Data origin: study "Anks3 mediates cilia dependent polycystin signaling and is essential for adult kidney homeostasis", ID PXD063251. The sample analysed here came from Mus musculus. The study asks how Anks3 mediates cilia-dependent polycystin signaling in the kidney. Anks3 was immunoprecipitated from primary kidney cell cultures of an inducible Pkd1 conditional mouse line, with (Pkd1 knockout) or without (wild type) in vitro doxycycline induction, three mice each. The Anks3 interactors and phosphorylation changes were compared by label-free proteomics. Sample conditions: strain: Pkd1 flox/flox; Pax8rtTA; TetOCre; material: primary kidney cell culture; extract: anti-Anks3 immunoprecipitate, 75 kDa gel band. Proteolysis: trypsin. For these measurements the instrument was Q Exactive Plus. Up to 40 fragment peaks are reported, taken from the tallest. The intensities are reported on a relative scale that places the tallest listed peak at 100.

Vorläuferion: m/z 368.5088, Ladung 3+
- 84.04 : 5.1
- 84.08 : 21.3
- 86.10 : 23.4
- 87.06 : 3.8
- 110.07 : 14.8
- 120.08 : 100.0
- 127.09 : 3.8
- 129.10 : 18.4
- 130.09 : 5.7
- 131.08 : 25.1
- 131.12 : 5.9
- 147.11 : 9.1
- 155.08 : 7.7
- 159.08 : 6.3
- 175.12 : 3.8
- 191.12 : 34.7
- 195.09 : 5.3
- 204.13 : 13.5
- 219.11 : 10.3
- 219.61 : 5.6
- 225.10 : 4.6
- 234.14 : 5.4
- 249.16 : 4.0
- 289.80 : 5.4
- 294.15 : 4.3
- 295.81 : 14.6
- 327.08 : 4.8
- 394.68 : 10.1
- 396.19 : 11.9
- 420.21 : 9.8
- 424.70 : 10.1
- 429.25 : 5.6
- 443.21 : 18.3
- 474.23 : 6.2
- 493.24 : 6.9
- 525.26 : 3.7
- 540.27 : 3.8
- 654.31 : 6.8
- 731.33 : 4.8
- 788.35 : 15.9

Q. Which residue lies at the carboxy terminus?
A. Lysine, symbol K.

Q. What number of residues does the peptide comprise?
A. 11 residues.

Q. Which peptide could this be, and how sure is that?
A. FAPGSSHSEGK - 99%

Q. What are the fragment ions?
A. 147.11 y_1, 204.13 y_2, 420.21 y_4, 731.33 y_7, 788.35 y_8, 394.68 y_8++, 443.21 y_9++, 295.81 y_9+++, 219.11 b_2, 129.10 y_1-H2O, 130.09 y_1-NH3, 191.12 a_2, 127.09 internal PG-CO, 155.08 internal PG, 225.10 internal SH, 84.04 Imm-E-H2O, 84.08 Imm-K-NH3, 110.07 Imm-H, 120.08 Imm-F